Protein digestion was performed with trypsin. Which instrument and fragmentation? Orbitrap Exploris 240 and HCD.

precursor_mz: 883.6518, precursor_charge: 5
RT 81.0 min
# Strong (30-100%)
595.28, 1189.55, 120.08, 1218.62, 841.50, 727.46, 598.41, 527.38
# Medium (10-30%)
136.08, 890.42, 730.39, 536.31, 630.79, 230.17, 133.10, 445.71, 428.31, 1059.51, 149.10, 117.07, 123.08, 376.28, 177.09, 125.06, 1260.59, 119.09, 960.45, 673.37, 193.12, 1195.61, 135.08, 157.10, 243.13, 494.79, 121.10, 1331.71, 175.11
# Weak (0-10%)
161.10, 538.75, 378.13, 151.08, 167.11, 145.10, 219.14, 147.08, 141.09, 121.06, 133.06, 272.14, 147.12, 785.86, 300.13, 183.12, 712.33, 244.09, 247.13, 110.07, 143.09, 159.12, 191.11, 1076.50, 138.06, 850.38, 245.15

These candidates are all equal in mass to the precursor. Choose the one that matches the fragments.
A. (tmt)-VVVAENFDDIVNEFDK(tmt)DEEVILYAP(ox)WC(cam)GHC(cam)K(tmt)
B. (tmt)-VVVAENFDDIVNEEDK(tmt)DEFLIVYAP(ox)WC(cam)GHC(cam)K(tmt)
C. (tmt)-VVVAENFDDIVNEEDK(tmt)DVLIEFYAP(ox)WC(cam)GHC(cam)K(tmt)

Selected: C, (tmt)-VVVAENFDDIVNEEDK(tmt)DVLIEFYAP(ox)WC(cam)GHC(cam)K(tmt). Per candidate, the matched b and y ions number 20 for A, 21 for B and 23 for C.

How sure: 90%
What each peak is:
y1: 376.28
y2: 536.31
y3: 673.37
y4: 730.39
y5: 890.42
y5 2+: 445.71
y6: 1076.50
y6 2+: 538.75
y7: 1189.55
y7 2+: 595.28
y8: 1260.59
y8 2+: 630.79
y9 2+: 712.33
y10 2+: 785.86
y11 2+: 850.38
b2: 428.31
b3: 527.38
b4: 598.41
b5: 727.46
b6: 841.50
b9: 1218.62
b10: 1331.71
b17 2+: 1195.61
internal IE: 243.13
internal EN: 244.09
internal P(ox)W-CO: 272.14
internal P(ox)W: 300.13
internal FDD: 378.13
immonium H: 110.07
immonium F: 120.08
immonium Y: 136.08
whole tag: 230.17